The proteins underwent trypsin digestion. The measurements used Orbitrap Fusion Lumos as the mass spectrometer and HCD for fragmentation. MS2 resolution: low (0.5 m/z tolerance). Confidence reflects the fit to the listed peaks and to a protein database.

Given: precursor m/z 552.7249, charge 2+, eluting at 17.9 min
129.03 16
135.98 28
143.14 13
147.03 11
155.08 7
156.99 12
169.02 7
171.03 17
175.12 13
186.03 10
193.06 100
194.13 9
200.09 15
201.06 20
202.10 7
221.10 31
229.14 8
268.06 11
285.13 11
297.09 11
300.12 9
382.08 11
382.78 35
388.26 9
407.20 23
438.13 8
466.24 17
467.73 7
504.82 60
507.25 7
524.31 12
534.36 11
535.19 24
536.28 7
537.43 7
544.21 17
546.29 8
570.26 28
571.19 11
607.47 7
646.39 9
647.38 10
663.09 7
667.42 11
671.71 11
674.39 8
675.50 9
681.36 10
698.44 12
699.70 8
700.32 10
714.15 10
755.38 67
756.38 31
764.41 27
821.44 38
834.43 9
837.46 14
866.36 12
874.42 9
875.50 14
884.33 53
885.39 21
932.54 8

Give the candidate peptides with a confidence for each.
GYEGQYCER (99%)

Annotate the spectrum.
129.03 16 ?
135.98 28 Y immonium
143.14 13 ?
147.03 11 ?
155.08 7 ?
156.99 12 ?
169.02 7 ?
171.03 17 ?
175.12 13 y1
186.03 10 ?
193.06 100 a2
194.13 9 ?
200.09 15 ?
201.06 20 ?
202.10 7 ?
221.10 31 b2
229.14 8 ?
268.06 11 ?
285.13 11 ?
297.09 11 ?
300.12 9 ?
382.08 11 ?
382.78 35 ?
388.26 9 ?
407.20 23 y3 or b4
438.13 8 ?
466.24 17 ?
467.73 7 ?
504.82 60 ?
507.25 7 a5
524.31 12 y8^2+
534.36 11 ?
535.19 24 b5
536.28 7 b5 isotope
537.43 7 ?
544.21 17 ?
546.29 8 ?
570.26 28 y4
571.19 11 y4 isotope
607.47 7 ?
646.39 9 ?
647.38 10 ?
663.09 7 ?
667.42 11 ?
671.71 11 ?
674.39 8 ?
675.50 9 ?
681.36 10 b6-17 or y5-17
698.44 12 y5 or b6
699.70 8 ?
700.32 10 ?
714.15 10 ?
755.38 67 y6
756.38 31 y6 isotope
764.41 27 ?
821.44 38 ?
834.43 9 ?
837.46 14 ?
866.36 12 y7-18
874.42 9 ?
875.50 14 ?
884.33 53 y7
885.39 21 y7 isotope
932.54 8 ?